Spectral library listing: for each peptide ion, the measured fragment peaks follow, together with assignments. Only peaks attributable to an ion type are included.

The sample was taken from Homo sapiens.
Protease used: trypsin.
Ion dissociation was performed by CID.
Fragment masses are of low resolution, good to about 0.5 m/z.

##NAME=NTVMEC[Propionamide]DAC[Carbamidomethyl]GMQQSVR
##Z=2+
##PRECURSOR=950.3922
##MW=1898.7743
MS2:
moz:361.4; int:19; id:y3
moz:489.4; int:31; id:y4
moz:575.3; int:14; id:b5
moz:617.4; int:54; id:y5
moz:618.4; int:14; id:y5 isotope
moz:748.4; int:27; id:y6
moz:793.7; int:40; id:y13++
moz:805.6; int:100; id:y7
moz:806.6; int:31; id:y7 isotope
moz:843.2; int:38; id:y14++
moz:864.5; int:15; id:b7
moz:918.6; int:22; id:b8-NH3
moz:941.3; int:34; id:prec-H2O++
moz:965.6; int:67; id:y8
moz:966.6; int:26; id:y8 isotope
moz:1036.7; int:35; id:y9
moz:1037.7; int:17; id:y9 isotope
moz:1077.5; int:16; id:b9-H2O
moz:1078.6; int:22; id:b9-NH3
moz:1095.5; int:19; id:b9
moz:1151.7; int:34; id:y10
moz:1265.6; int:13; id:b11-H2O
moz:1283.6; int:29; id:b11
moz:1325.7; int:63; id:y11
moz:1326.7; int:41; id:y11 isotope
moz:1411.7; int:22; id:b12
moz:1412.7; int:15; id:b12 isotope
moz:1454.8; int:40; id:y12
moz:1455.8; int:37; id:y12 isotope
moz:1539.7; int:18; id:b13
moz:1585.8; int:26; id:y13
moz:1586.9; int:23; id:y13 isotope
moz:1725.9; int:16; id:b15
Probability: 90%

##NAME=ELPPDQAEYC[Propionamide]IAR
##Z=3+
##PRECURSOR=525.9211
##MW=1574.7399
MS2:
moz:225.2; int:8; id:b2-H2O
moz:246.3; int:8; id:y2
moz:348.9; int:23; id:y5++
moz:359.3; int:14; id:y3
moz:376.5; int:10; id:b7++
moz:413.5; int:11; id:y6++
moz:432.1; int:14; id:b8-H2O++
moz:440.9; int:19; id:b8++
moz:448.9; int:13; id:y7++
moz:513.7; int:36; id:b9-H2O++
moz:533.4; int:25; id:y4
moz:619.1; int:19; id:y10++
moz:667.6; int:100; id:y11++
moz:680.6; int:12; id:b6
moz:696.5; int:33; id:y5
moz:697.5; int:13; id:y5 isotope
moz:701.7; int:14; id:b12++
moz:825.6; int:10; id:y6
moz:880.6; int:13; id:b8
Probability: 90%